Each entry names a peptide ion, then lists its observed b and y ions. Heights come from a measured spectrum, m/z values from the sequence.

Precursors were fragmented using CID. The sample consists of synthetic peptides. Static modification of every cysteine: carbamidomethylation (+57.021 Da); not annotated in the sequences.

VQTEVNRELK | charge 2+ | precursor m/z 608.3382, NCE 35
228.134,0.200(b2) 260.197,0.310(y2) 329.182,0.060(b3)
330.195,0.030(y5^2+) 379.730,0.020(y6^2+) 389.239,0.030(y3)
414.222,0.010(b7^2+) 444.251,0.020(y7^2+) 458.225,0.050(b4)
478.743,0.050(b8^2+) 494.775,0.470(y8^2+) 535.285,0.040(b9^2+)
545.341,0.080(y4) 557.293,0.020(b5) 558.804,0.300(y9^2+)
659.383,0.250(y5) 758.452,0.310(y6) 827.437,0.070(b7)
887.495,0.240(y7) 956.480,0.920(b8) 988.542,1.000(y8)
1069.564,0.530(b9)

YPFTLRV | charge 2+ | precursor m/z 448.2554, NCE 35
244.663,0.030(y4^2+) 261.123,0.140(b2) 274.187,0.020(y2)
318.197,0.090(y5^2+) 366.724,1.000(y6^2+) 387.271,0.090(y3)
389.716,0.080(b6^2+) 408.192,0.050(b3) 488.319,0.200(y4)
509.239,0.020(b4) 635.388,0.540(y5) 732.440,0.130(y6)

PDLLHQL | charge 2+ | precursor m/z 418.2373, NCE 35
132.102,0.040(y1) 213.087,0.310(b2) 260.160,0.130(y2)
288.661,0.050(b5^2+) 312.197,0.020(y5^2+) 326.171,0.180(b3)
352.690,1.000(b6^2+) 369.711,0.010(y6^2+) 397.219,0.280(y3)
439.255,0.040(b4) 510.303,0.200(y4) 576.314,0.350(b5)
623.388,0.460(y5) 704.373,0.080(b6) 738.414,0.270(y6)

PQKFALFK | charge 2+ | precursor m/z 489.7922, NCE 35
147.113,0.070(y1) 226.119,0.450(b2) 239.655,0.030(y4^2+)
294.181,0.190(y2) 313.189,0.010(y5^2+) 343.205,0.020(b6^2+)
354.214,0.100(b3) 377.237,0.040(y6^2+) 407.265,0.110(y3)
416.739,0.080(b7^2+) 441.266,0.070(y7^2+) 478.302,0.130(y4)
501.282,0.060(b4) 572.319,0.080(b5) 625.371,0.510(y5)
685.403,0.170(b6) 753.466,1.000(y6) 832.472,0.330(b7)
881.524,0.110(y7)

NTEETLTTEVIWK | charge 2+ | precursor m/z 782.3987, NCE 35
333.192,0.333(y2) 345.140,0.048(b3) 446.276,0.333(y3)
474.183,0.119(b4) 545.345,0.452(y4) 575.231,0.143(b5)
610.332,0.048(y10^2+) 674.387,0.333(y5) 688.315,0.405(b6)
725.377,0.238(y12^2+) 775.435,0.310(y6) 789.362,0.024(b7)
876.483,1.000(y7) 890.410,0.048(b8) 989.567,0.381(y8)
1019.453,0.143(b9) 1090.614,0.405(y9) 1118.521,0.262(b10)
1219.657,0.286(y10) 1231.605,0.286(b11) 1348.699,0.190(y11)
1417.685,0.167(b12)

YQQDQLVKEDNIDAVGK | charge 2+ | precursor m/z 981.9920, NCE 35
292.129,0.050(b2) 303.203,0.060(y3) 374.240,0.230(y4)
420.188,0.050(b3) 489.267,0.180(y5) 502.264,0.010(b8^2+)
535.215,0.130(b4) 566.785,0.020(b9^2+) 602.351,0.060(y6)
650.859,0.010(y12^2+) 663.273,0.060(b5) 681.320,0.030(b11^2+)
714.888,0.080(y13^2+) 716.394,0.410(y7) 737.862,0.050(b12^2+)
772.402,0.060(y14^2+) 776.357,0.150(b6) 795.376,0.090(b13^2+)
830.894,0.100(b14^2+) 831.421,0.340(y8) 836.431,0.290(y15^2+)
875.426,0.290(b7) 880.429,0.080(b15^2+) 900.460,0.060(y16^2+)
908.939,0.020(b16^2+) 960.463,0.460(y9) 1003.521,0.030(b8)
1088.558,1.000(y10) 1132.563,0.140(b9) 1187.627,0.550(y11)
1247.590,0.390(b10) 1300.711,0.260(y12) 1361.633,0.070(b11)
1428.769,0.220(y13) 1474.717,0.150(b12) 1543.796,0.140(y14)
1589.744,0.390(b13) 1660.781,0.120(b14) 1671.855,0.060(y15)
1759.850,0.260(b15) 1816.871,0.030(b16)

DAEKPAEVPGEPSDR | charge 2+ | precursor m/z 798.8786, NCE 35
316.114,0.030(b3) 444.209,0.020(b4) 474.231,0.190(y4)
541.262,0.010(b5) 577.278,0.020(y11^2+) 612.299,0.020(b6)
641.325,0.170(y12^2+) 654.309,0.040(b13^2+) 660.295,0.020(y6)
705.847,0.030(y13^2+) 741.341,0.280(b7) 757.348,0.610(y7)
840.410,0.190(b8) 856.416,0.160(y8) 985.458,0.050(y9)
1056.496,0.040(y10) 1123.527,0.120(b11) 1153.548,1.000(y11)
1422.638,0.050(b14)

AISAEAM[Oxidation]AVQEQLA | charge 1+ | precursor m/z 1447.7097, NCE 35
588.299,0.020(y5) 690.313,0.020(b7) 761.350,0.060(b8)
860.418,0.240(b9) 905.440,0.030(y8) 976.477,0.020(y9)
988.477,0.100(b10) 1105.519,0.020(y10) 1117.519,0.240(b11)
1176.557,0.020(y11) 1245.578,0.420(b12) 1263.589,0.050(y12)
1358.662,1.000(b13)

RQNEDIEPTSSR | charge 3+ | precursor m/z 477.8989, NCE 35
225.619,0.010(y4^2+) 262.151,0.020(y2) 274.145,0.910(y5^2+)
322.143,0.030(b5^2+) 338.667,0.110(y6^2+) 349.183,0.070(y3)
378.685,0.250(b6^2+) 395.209,0.020(y7^2+) 443.207,0.900(b7^2+)
450.231,0.080(y4) 491.733,0.020(b8^2+) 528.253,0.020(b4)
542.257,0.020(b9^2+) 547.283,1.000(y5) 585.773,0.010(b10^2+)
643.279,0.160(b5) 676.326,0.120(y6) 756.363,0.210(b6)
885.406,0.430(b7)

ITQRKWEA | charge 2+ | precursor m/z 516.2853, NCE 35
215.139,0.070(b2) 219.098,0.020(y2) 343.198,0.020(b3)
405.177,0.120(y3) 407.240,0.360(b6^2+) 409.219,0.200(y6^2+)
459.743,0.680(y7^2+) 471.761,1.000(b7^2+) 499.299,0.290(b4)
533.272,0.040(y4) 627.394,0.500(b5) 689.373,0.080(y5)
813.473,0.270(b6) 817.432,0.240(y6) 918.479,0.080(y7)